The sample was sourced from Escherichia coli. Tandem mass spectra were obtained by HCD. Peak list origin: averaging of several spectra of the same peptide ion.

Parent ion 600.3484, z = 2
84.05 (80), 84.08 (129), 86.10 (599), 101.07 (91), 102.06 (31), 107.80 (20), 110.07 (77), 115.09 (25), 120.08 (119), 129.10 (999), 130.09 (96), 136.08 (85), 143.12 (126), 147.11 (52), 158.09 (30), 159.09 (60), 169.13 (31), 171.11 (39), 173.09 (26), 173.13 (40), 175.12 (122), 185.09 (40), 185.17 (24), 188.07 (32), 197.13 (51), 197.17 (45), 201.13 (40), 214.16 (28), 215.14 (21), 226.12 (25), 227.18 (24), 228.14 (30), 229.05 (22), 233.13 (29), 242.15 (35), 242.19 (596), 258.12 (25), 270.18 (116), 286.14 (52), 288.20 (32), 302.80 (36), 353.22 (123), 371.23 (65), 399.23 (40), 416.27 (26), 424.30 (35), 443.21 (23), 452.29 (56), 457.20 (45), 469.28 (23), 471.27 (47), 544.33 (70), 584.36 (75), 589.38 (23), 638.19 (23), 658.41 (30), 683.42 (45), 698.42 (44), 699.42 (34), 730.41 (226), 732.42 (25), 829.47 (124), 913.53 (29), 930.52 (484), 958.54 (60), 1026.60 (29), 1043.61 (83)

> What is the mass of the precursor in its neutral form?
1198.682 Da, the result of (m/z minus 1.00728) times 2.

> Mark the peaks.
y1 +R: 175.12
y2 +L: 288.20
y3 +Q: 416.27
y4 +Q: 544.33
y5 +W: 730.41
y6 +V: 829.47
y7 +T: 930.52
y8 +L: 1043.61
b2 +[Carbamidomethyl]-VL: 270.18
b3 +T: 371.23
y1-NH3: 158.09
b3-H2O: 353.22
b4-H2O: 452.29
a1: 129.10
a2: 242.19
int. TV-CO: 173.13
int. LT-H2O: 197.13
int. TV: 201.13
int. QL-CO: 214.16
int. LT: 215.14
int. QL: 242.15
int. WQQ: 443.21
imm Q-NH3: 84.05
imm L/I: 86.10
imm Q: 101.07
imm W: 159.09

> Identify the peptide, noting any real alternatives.
* [Carbamidomethyl]-VLTVWQQLR (0.99)

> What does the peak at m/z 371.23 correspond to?
Peak m/z 371.23 -> b3: the first 3 residues (VLT), charge 1+.

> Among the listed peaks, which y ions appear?
y1, y2, y3, y4, y5, y6, y7 and y8.

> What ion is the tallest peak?
The peak at m/z 129.10 comes from a1, that is, the first residue (V), charge 1+, minus CO.

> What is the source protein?
Alanine racemase, catabolic (dadX, P29012), residues 138 to 146.